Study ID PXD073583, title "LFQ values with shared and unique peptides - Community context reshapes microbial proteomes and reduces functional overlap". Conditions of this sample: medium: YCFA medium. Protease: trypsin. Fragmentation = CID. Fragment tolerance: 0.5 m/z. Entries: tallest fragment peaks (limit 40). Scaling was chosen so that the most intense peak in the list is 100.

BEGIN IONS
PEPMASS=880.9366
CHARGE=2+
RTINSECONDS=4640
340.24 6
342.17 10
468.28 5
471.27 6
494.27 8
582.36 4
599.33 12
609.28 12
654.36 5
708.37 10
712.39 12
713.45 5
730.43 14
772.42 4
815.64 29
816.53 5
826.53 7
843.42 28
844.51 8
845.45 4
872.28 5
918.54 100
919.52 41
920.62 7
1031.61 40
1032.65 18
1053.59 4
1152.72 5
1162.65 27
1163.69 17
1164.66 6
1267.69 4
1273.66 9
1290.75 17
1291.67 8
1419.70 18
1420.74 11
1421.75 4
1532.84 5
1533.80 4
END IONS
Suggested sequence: MPIEQMLPIVDTMDK 0.99
Formula: C76H129N17O24S3; Calculated mass: 1759.8559 Da; Error: +1.6 ppm; Protein: Oxaloacetate decarboxylase, alpha subunit (SAMN02745229_02299, A0A1M5ZJA4); Taxon: Butyrivibrio fibrisolvens; Residues whose order the peaks leave open: P8-I9, T12-K15
Peak identities:
| m/z | ion |
|---|---|
| 918.54 | y8 |
| 919.52 | y8 M+1 |
| 1031.61 | y9 |
| 815.64 | y14(2+) |
| 843.42 | b7 |
| 1162.65 | y10 |
| 1032.65 | y9 M+1 |
| 1419.70 | y12 |
| 1290.75 | y11 |
| 1163.69 | y10 M+1 |
| 730.43 | b6 |
| 599.33 | b5 |
| 712.39 | b6-H2O |
| 609.28 | y5 |
| 1420.74 | y12 M+1 |
| 708.37 | y6 |
| 342.17 | b3 |
| 1273.66 | y11-NH3 |
| 844.51 | b7 M+1 |
| 494.27 | y4 |
| 1291.67 | y11 M+1 |
| 826.53 | b7-NH3 |
| 471.27 | b4 |
| 1532.84 | y13 |
| 1152.72 | b10 |
| 1533.80 | y13 M+1 |
| 1053.59 | b9 |
| 1267.69 | b11 |
| 582.36 | b5-NH3 |